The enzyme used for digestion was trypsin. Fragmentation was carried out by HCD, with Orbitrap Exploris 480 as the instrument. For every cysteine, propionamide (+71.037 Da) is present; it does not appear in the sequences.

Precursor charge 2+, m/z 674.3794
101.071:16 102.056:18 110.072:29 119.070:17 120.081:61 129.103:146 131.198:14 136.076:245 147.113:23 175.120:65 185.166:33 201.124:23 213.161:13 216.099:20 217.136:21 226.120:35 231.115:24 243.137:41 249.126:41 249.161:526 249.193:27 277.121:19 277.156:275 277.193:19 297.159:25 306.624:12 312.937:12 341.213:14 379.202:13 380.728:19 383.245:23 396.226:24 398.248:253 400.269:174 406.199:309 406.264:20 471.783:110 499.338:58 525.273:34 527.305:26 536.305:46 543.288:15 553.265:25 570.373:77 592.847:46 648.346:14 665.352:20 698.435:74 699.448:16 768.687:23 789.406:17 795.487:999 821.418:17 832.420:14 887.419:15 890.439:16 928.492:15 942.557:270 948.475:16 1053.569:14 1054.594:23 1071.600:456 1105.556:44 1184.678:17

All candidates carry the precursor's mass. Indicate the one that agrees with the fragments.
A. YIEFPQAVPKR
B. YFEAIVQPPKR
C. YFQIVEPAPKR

Chosen: A (YIEFPQAVPKR). Matched ions (b and y): 16 for A, 5 for B and 5 for C.

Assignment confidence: 99%
Peak identities: {"imm. Q": 101.071, "imm. E": 102.056, "imm. F": 120.081, "imm. Y": 136.076, "y1": 175.120, "internal PQ": 226.120, "internal IE": 243.137, "internal EF-CO": 249.126, "a2": 249.161, "internal EF": 277.121, "b2": 277.156, "internal PQA": 297.159, "y3-NH3": 383.245, "internal PQAV": 396.226, "y7++": 398.248, "y3": 400.269, "b3": 406.199, "y8++": 471.783, "y4": 499.338, "a4": 525.273, "y9++": 536.305, "b4": 553.265, "y5": 570.373, "y10++": 592.847, "y6": 698.435, "y7": 795.487, "y8": 942.557, "y9": 1071.600, "y10": 1184.678}